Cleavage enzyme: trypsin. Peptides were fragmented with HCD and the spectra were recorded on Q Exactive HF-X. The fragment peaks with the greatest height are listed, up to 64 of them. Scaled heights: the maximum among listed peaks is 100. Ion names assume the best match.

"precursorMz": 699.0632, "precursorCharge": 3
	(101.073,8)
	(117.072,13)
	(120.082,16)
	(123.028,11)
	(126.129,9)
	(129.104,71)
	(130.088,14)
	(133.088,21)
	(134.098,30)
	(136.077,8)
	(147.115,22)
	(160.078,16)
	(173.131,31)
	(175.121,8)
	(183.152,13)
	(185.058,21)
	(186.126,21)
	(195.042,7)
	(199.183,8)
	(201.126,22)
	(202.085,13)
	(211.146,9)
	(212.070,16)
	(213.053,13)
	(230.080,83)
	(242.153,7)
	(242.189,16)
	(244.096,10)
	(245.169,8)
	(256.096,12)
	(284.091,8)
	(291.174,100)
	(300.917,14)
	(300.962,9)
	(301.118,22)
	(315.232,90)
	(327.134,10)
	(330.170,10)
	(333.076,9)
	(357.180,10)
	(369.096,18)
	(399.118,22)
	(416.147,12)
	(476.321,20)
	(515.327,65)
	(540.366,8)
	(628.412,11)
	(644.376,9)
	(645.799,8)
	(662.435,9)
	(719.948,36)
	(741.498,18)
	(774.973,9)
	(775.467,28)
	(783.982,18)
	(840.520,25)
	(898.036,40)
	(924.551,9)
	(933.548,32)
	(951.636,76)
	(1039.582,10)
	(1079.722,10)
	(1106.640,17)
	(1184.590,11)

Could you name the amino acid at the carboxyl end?
The residue is lysine (K).

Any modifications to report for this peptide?
Affirmative: deamidation on N7.

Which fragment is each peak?
147.115 y1
515.327 y5
628.412 y6
741.498 y7
951.636 y9
476.321 y9++
1079.722 y10
540.366 y10++
662.435 y12++
719.948 y13++
783.982 y14++
840.520 y15++
898.036 y16++
933.548 y17++
230.080 b2
301.118 b3
416.147 b4
129.104 y1-H2O
130.088 y1-NH3
242.189 y2-H2O
201.126 y4-NH3++
774.973 y14-H2O++
775.467 y14-NH3++
924.551 y17-H2O++
212.070 b2-H2O
213.053 b2-NH3
284.091 b3-NH3
399.118 b4-NH3
202.085 a2
183.152 int PI-CO
211.146 int PI
242.153 int LQ
244.096 int QN(+0.98)
357.180 int DLQ
101.073 Imm-Q

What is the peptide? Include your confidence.
1. DNADLQN(+0.98)MLKPILIPTGIK, probability 98%

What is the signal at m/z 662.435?
m/z 662.435 is assigned as y12++, that is, the last 12 residues (MLKPILIPTGIK), charge 2+.